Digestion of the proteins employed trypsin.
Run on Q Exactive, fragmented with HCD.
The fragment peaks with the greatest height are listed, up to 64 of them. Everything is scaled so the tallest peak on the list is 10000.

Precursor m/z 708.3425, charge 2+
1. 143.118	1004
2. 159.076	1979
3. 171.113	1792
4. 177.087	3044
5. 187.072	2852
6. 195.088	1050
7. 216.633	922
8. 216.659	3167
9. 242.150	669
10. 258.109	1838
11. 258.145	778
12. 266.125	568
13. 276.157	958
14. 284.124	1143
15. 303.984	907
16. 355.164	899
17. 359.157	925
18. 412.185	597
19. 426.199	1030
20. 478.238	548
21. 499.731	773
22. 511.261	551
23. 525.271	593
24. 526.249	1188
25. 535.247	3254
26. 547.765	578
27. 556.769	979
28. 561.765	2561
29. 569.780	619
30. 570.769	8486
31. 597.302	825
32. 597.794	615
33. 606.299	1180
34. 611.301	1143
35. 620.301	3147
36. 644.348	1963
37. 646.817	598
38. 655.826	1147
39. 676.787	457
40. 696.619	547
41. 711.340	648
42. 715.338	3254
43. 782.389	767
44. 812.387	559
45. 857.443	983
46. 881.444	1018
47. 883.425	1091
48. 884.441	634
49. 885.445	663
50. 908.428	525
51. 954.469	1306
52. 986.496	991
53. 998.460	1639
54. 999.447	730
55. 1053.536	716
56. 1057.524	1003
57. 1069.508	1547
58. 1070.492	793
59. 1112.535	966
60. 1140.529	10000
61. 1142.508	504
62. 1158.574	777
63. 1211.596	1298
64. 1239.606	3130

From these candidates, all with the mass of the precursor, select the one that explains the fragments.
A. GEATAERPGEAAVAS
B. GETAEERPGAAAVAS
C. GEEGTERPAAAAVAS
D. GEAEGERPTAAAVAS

(A)

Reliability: secure
Fragment assignments: b12 (1140.529), b12 2+ (570.769), b11 2+ (535.247), b7 (715.338), b13 2+ (620.301), b13 (1239.606), y2 (177.087), b2 (187.072), b12-H2O 2+ (561.765), a2 (159.076), b3 (258.109), int(AV) (171.113), b10 (998.460), b11 (1069.508), y13-H2O (1211.596), b11-H2O 2+ (526.249), y13-H2O 2+ (606.299), b14 2+ (655.826), b13-H2O 2+ (611.301), int(PGE) (284.124), b9-H2O 2+ (426.199), int(AV-CO) (143.118), y11 (1057.524), y10 (986.496), y9 (857.443), a12 (1112.535), y3 (276.157), b4 (359.157), int(PGEA) (355.164), y3-H2O (258.145), y12 (1158.574), b10 2+ (499.731), int(AAV) (242.150), b14-H2O 2+ (646.817), b5-H2O (412.185), int(PGEAAV) (525.271), b8 (812.387)